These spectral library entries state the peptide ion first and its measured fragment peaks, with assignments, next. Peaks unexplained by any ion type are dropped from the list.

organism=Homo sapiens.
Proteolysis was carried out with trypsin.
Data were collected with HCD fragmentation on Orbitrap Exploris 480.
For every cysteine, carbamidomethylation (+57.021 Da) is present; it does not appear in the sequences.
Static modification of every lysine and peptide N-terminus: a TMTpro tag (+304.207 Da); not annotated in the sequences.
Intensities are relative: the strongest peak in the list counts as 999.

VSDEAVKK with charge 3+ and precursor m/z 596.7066
(305.214,999) <cleaved tag>
(451.320,959) <y1>
(404.283,910) <b1>
(606.341,639) <b3>
(806.421,589) <b5>
(376.288,500) <a1>
(905.489,483) <b6>
(735.384,474) <b4>
(591.889,209) <y5²⁺>
(692.919,205) <y7²⁺>
(669.399,193) <b7²⁺>
(1384.820,166) <y7>
(527.367,156) <y4²⁺>
(883.622,154) <y2>
(491.315,150) <b2>
Confidence: firm

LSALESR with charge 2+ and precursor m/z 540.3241
(175.119,999) <y1>
(262.151,939) <y2>
(576.368,365) <b3>
(158.092,307) <y1-NH3>
(112.087,238) <Imm-R-NH3>
(689.451,221) <b4>
(245.124,165) <y2-NH3>
(305.214,163) <cleaved tag>
(818.494,140) <b5>
(418.298,138) <b1>
(505.331,123) <b2>
(662.345,102) <y6>
(390.303,81) <a1>
(272.160,71) <int SAL>
(548.372,54) <a3>
(575.316,52) <y5>
(374.167,51) <y3-NH3>
(244.141,46) <y2-H2O>
(391.193,43) <y3>
(401.203,42) <int SALE>
(504.278,41) <y4>
(661.457,39) <a4>
Confidence: good
Also possible: ISALESR [speculative]